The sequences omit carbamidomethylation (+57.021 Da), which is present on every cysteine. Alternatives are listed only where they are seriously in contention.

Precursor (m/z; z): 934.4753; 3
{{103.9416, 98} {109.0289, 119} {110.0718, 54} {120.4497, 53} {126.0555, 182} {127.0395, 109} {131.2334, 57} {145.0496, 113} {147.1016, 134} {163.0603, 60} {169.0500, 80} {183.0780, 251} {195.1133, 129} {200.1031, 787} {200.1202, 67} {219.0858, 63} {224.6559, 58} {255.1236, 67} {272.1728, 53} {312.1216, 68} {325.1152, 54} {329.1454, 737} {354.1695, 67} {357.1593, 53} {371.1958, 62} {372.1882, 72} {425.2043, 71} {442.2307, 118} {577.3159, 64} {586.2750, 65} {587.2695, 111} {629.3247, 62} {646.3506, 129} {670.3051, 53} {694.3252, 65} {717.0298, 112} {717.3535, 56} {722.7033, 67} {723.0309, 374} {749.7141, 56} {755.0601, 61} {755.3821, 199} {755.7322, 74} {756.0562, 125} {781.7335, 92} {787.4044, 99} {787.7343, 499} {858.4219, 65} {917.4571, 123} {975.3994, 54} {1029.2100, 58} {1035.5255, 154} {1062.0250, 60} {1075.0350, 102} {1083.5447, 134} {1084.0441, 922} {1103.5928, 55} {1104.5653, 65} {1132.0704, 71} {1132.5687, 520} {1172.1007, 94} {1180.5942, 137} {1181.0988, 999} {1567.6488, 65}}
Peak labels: 272.17 = y2; 646.35 = y6; 1083.54 = y22++; 1132.07 = y23++; 1180.59 = y24++; 200.10 = b2; 329.15 = b3; 442.23 = b4; 629.32 = y6-NH3; 372.19 = y7-H2O++; 1075.04 = y22-NH3++; 183.08 = b2-NH3; 312.12 = b3-NH3; 425.20 = b4-NH3; 371.20 = int. QEL; 110.07 = imm H
Proposed peptides:
- AQELPPPPGTAASAATTHTQLDATTTPR (0.90)
PTMs: none | Elemental formula: C119H193N35O43 | Intensity explained: 29% | Observed mass: 2800.404 Da | Order taken from the database: A1-Q2, P7-D22, A23-T26, P27-R28

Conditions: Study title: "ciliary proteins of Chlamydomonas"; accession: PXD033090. The analysed material came from Chlamydomonas reinhardtii. Sample conditions: strain: 21gr (CC-1690, mt+); genotype: wild type; material: cilia. Peptides were generated by digestion with trypsin. MS/MS on Q Exactive HF, fragmentation by HCD.